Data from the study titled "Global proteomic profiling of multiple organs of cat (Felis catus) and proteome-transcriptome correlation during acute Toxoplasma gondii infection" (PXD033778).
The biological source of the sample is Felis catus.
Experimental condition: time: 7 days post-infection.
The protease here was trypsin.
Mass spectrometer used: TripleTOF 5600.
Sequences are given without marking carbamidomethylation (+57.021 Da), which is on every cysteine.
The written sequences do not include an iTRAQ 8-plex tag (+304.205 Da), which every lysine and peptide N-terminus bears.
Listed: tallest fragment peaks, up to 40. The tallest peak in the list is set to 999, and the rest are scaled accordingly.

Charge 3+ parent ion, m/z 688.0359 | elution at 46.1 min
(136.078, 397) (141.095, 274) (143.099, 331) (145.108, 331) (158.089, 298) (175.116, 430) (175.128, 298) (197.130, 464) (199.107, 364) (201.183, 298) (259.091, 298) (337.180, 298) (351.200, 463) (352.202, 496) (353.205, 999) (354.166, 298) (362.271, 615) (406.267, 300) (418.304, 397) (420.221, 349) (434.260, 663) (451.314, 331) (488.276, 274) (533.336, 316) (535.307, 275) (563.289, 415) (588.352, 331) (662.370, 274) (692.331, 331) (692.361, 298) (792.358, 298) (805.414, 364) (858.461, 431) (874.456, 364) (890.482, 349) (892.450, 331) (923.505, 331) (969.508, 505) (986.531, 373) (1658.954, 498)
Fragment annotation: 175.116 y1 | 488.276 y4 | 858.461 y7 | 986.531 y8 | 434.260 b1 | 563.289 b2 | 692.331 b3 | 805.414 b4 | 892.450 b5 | 158.089 y1-NH3 | 969.508 y8-NH3 | 874.456 b5-H2O | 406.267 a1 | 535.307 a2
First choice: EEELSALQEQLELAR
Reliability: 99%
PTMs: only the fixed ones; Molecular formula: C81[13C]7H148N23[15N]O32; Monoisotopic mass: 2061.0897 Da; Mass error: -1.8 ppm; Intensity explained: 35%; Bonds covered: 9 of 14; Source protein: Huntingtin interacting protein 1 (HIP1, A0ABI7WAI4); Residues: 588-602; Protein's organism: Felis catus; Measured neutral mass: 2061.086 Da; Order taken from the database: A6-L7, E9-L11, E12-A14